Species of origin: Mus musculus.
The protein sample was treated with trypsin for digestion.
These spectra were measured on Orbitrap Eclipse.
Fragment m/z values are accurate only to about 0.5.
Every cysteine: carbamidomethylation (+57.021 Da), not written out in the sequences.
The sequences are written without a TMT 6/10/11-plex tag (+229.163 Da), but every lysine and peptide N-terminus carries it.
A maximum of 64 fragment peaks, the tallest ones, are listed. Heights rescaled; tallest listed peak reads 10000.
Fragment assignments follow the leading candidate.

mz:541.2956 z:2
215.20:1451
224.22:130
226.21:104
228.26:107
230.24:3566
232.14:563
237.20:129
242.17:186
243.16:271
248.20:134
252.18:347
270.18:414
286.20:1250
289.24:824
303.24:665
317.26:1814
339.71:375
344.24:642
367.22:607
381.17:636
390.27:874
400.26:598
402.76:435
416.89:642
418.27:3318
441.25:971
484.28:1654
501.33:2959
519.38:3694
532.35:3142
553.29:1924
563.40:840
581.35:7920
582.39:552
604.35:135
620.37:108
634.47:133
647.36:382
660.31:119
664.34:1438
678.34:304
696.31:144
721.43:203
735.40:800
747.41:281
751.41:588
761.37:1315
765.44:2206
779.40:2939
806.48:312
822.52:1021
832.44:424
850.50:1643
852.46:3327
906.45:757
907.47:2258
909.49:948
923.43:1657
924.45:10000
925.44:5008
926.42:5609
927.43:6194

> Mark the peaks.
215.20 y2-NH3; 232.14 y2; 286.20 y3-NH3; 289.24 a1; 303.24 y3; 317.26 b1; 390.27 a2; 400.26 b2-H2O; 418.27 b2; 484.28 y5-NH3; 501.33 y5; 532.35 precursor-H2O++; 553.29 a3; 563.40 b3-H2O; 581.35 b3; 582.39 b3 isotope; 647.36 y6-NH3; 664.34 y6; 678.34 b4; 747.41 y7-H2O; 751.41 a5; 761.37 b5-H2O; 765.44 y7; 779.40 b5; 822.52 a6; 832.44 b6-H2O; 850.50 b6; 907.47 b7

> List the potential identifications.
STYPTAGR (prob. 99%)

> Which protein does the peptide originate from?
Sucrase-isomaltase, intestinal (Sis, F8VQM5), residues 1476 to 1483.